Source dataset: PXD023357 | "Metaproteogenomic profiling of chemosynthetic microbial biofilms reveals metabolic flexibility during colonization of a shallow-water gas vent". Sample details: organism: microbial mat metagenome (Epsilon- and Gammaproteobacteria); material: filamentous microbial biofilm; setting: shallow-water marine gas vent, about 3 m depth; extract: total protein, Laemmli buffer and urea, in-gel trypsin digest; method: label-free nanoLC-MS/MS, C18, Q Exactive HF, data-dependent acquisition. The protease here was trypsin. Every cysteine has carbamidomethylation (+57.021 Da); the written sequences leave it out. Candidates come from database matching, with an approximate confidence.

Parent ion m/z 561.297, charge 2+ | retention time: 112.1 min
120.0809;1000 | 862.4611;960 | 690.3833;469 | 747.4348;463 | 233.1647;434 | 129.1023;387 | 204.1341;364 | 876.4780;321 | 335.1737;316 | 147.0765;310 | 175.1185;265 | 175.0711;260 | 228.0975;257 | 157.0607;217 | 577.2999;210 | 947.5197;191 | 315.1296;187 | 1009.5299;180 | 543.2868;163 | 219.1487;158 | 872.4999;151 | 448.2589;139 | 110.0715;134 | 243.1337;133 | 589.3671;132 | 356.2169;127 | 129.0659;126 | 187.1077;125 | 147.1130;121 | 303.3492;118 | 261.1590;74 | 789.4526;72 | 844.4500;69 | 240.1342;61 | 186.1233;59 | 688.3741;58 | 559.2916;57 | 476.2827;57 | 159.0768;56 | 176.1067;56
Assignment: SSASVLELMGK
Posterior probability: 99%
PTMs: none | Theoretical neutral mass: 1120.5798 Da | Bonds covered: 9 of 10 | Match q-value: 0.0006
Matched peaks: 129.1023 (y1-18), 147.0765 (a2), 147.1130 (y1), 157.0607 (b2-18), 175.0711 (b2), 186.1233 (y2-18), 187.1077 (y2-17), 204.1341 (y2), 228.0975 (b3-18), 315.1296 (b4-18), 335.1737 (y3), 356.2169 (int(LEL)), 448.2589 (y4), 559.2916 (y5-18), 577.2999 (y5), 690.3833 (y6), 789.4526 (y7), 876.4780 (y8), 947.5197 (y9)